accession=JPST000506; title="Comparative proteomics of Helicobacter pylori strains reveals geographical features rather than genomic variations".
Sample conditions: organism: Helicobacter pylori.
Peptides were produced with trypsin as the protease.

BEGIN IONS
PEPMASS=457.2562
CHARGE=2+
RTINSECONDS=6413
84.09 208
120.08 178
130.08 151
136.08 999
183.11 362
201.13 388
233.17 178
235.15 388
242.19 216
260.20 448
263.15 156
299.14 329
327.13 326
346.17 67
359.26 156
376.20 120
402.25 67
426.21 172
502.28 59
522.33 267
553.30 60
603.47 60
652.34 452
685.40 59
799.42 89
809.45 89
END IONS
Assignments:
* 260.20 = y2
* 359.26 = y3
* 522.33 = y4
* 685.40 = y5
* 130.08 = y1-NH3
First choice: EVYYVLK (0.98)
Mods: none; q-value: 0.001; Order taken from the database: E1-V2, L6-K7